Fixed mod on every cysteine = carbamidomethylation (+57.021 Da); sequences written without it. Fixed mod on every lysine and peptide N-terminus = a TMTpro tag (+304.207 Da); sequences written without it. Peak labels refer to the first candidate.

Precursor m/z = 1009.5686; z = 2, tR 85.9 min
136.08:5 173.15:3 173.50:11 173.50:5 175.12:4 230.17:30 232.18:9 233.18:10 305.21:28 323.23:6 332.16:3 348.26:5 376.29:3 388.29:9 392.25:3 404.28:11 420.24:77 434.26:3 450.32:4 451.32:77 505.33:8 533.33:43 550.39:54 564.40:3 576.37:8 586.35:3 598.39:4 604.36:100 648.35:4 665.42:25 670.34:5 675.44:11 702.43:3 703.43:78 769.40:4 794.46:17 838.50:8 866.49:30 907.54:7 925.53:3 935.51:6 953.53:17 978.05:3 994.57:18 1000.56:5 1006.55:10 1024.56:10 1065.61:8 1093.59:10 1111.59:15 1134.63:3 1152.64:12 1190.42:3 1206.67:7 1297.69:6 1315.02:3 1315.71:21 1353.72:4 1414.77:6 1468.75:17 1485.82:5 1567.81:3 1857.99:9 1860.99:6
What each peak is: [(451.32, "y1"), (550.39, "y2"), (665.42, "y3"), (794.46, "y4"), (907.54, "y5"), (994.57, "y6"), (1065.61, "y7"), (1152.64, "y8"), (1315.71, "y9"), (1414.77, "y10"), (1485.82, "y11"), (420.24, "b1"), (533.33, "b2"), (604.36, "b3"), (703.43, "b4"), (866.49, "b5"), (953.53, "b6"), (1024.56, "b7"), (1111.59, "b8"), (1353.72, "b10"), (1468.75, "b11"), (1567.81, "b12"), (1134.63, "y8-H2O"), (1297.69, "y9-H2O"), (586.35, "b3-H2O"), (935.51, "b6-H2O"), (1006.55, "b7-H2O"), (1093.59, "b8-H2O"), (1206.67, "b9-H2O"), (392.25, "a1"), (505.33, "a2"), (576.37, "a3"), (675.44, "a4"), (838.50, "a5"), (925.53, "a6"), (1000.56, "precursor-H2O^2"), (136.08, "Imm-Y"), (305.21, "whole tag")]
Proposed sequence: DLAVYSASLEDVK 99%
PTMs: only the fixed ones
Chemical formula: C78[13C]14H150N16[15N]4O29
Mass error: -0.1 ppm
Matched intensity: 82%
Bonds covered: 12 of 12
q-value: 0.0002
Source protein: Tuberin (Tsc2, P49816)
Species: Rattus norvegicus
Observed mass: 2017.123 Da
Order not shown by the fragments: none

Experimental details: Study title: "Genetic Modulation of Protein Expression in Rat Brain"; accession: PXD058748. The material is from Rattus norvegicus. Conditions of this sample: material: whole brain. Digestion protease: trypsin. Mass spectrometer: Orbitrap Fusion. Fragmentation method: HCD.